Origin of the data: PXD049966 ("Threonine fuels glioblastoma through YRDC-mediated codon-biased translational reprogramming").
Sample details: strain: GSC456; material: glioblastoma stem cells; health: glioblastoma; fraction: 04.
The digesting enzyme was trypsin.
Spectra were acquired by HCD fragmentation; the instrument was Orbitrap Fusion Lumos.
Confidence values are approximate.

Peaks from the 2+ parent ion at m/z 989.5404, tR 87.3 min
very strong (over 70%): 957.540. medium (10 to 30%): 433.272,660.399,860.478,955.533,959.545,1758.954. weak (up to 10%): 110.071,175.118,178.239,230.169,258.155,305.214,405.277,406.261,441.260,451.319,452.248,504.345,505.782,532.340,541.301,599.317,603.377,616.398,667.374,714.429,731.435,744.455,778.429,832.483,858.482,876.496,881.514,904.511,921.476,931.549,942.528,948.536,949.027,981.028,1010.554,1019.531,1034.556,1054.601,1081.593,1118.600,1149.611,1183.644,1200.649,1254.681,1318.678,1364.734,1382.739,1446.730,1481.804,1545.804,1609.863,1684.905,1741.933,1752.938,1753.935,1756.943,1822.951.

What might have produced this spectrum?
1) [TMTpro]-QVQAEVPGSPIFVM[Oxidation]R - 99%

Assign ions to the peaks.
175.118 is y1; 778.429 is y6; 1019.531 is y9; 1118.600 is y10; 1318.678 is y12; 1446.730 is y13; 1545.804 is y14; 433.272 is b1; 532.340 is b2; 660.399 is b3; 731.435 is b4; 860.478 is b5; 959.545 is b6; 1200.649 is b9; 258.155 is y2-CH4SO; 714.429 is y6-CH4SO; 858.482 is y8-CH4SO; 955.533 is y9-CH4SO; 1054.601 is y10-CH4SO; 1183.644 is y11-CH4SO; 1254.681 is y12-CH4SO; 1382.739 is y13-CH4SO; 1481.804 is y14-CH4SO; 942.528 is b6-NH3; 405.277 is a1; 504.345 is a2; 832.483 is a5; 931.549 is a6; 957.540 is precursor-CH4SO++; 981.028 is precursor-NH3++; 452.248 is int(PGSPI); 599.317 is int(PGSPIF); 305.214 is cleaved tag

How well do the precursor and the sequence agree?
Calc. m/z 989.5412, error -0.8 ppm.

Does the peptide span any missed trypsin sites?
No, none.

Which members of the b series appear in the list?
b1, b2, b3, b4, b5, b6 and b9.